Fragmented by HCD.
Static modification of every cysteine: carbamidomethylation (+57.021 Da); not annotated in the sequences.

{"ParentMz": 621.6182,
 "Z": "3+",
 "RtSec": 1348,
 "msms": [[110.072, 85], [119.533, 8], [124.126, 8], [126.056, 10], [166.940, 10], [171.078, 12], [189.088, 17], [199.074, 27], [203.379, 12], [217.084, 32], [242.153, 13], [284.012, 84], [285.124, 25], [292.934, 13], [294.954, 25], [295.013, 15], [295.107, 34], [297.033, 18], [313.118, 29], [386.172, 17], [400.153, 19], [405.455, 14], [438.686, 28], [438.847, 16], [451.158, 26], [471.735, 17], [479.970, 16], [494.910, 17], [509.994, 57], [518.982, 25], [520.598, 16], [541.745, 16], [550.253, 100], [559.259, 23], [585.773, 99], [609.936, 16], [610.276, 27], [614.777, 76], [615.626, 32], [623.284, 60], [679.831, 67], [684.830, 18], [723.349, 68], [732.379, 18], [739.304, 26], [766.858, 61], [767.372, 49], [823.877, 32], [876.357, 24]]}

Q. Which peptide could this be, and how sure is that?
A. ESNSSLQLQHHDTTHE
Confidence: 99%
Next best: none close

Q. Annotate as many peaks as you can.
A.
- 550.253: y9-H2O++
- 110.072: immonium H
- 614.777: y10-NH3++
- 723.349: y12++
- 679.831: y11++
- 766.858: y13++
- 623.284: y10++
- 217.084: b2
- 615.626: precursor-H2O+++
- 823.877: y14++
- 313.118: b3-H2O
- 438.686: y7++
- 199.074: b2-H2O
- 739.304: y6
- 285.124: y2
- 876.357: y7
- 559.259: y9++
- 400.153: b4-H2O
- 386.172: y3
- 189.088: a2
- 242.153: LQ internal

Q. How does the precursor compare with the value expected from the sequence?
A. The m/z should be 621.6136 in theory, so the error is +7.3 ppm.

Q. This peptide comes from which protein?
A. BTB/POZ domain-containing protein KCTD3 (KCTD3, Q9Y597), residues 625 to 640.